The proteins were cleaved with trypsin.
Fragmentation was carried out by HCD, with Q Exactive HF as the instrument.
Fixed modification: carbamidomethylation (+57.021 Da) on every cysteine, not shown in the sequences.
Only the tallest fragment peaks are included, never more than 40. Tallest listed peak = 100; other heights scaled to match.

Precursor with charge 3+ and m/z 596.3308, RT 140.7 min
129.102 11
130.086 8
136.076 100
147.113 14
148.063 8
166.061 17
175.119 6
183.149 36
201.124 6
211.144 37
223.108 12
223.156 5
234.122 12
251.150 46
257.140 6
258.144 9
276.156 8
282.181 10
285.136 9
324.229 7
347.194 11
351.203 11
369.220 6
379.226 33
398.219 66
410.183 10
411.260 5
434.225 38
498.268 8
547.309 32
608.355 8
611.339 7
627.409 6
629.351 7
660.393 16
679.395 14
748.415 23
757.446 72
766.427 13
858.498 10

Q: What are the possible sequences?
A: IHFPLASYTPLISAEK (high)

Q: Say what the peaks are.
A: 147.113 is y1+, 276.156 is y2+, 347.194 is y3+, 434.225 is y4+, 547.309 is y5+, 660.393 is y6+, 757.446 is y7+, 379.226 is y7++, 858.498 is y8+, 251.150 is b2+, 398.219 is b3+, 608.355 is b5+, 679.395 is b6+, 766.427 is b7+, 129.102 is y1-H2O+, 130.086 is y1-NH3+, 258.144 is y2-H2O+, 748.415 is b7-H2O+, 223.156 is a2+, 183.149 is PL-CO internal, 201.124 is IS internal, 211.144 is PL internal, 257.140 is HF-CO internal, 282.181 is PLA internal, 285.136 is HF internal, 324.229 is PLI internal, 411.260 is PLIS internal, 611.339 is PLISAE internal, 136.076 is Y immonium

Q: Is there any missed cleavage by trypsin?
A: The peptide contains none.

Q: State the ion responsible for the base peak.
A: Ion Y immonium is the peak at m/z 136.076: the immonium ion of tyrosine.